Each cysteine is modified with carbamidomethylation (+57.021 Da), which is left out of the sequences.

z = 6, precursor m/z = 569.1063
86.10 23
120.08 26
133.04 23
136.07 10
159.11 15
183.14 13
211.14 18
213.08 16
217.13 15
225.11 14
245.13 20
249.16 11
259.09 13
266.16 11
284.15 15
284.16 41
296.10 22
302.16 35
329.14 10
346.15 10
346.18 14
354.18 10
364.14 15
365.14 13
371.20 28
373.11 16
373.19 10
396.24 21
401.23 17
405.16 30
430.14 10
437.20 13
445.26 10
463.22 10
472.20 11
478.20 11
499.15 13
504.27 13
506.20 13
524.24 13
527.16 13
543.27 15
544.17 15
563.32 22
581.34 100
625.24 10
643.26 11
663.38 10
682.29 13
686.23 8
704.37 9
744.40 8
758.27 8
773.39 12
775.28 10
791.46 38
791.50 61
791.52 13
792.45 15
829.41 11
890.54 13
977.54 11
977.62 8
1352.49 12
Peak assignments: 86.10 (imm L/I), 136.07 (imm Y), 266.16 (y2-H2O), 284.16 (b3-H2O), 354.18 (y3-NH3), 364.14 (int TFD), 371.20 (y3), 373.11 (int CPD), 396.24 (y7 2+), 401.23 (b4), 405.16 (int PFC), 463.22 (int VTFD), 543.27 (b5-H2O), 563.32 (y5-H2O), 581.34 (y5), 791.46 (y7), 890.54 (y8)
Matches:
1) STLVCPDCGNVSVTFDPFCYLSVPLPISHK (low)

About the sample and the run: Sample organism: Homo sapiens. Digestion of the proteins employed trypsin. The instrument used was TripleTOF 5600.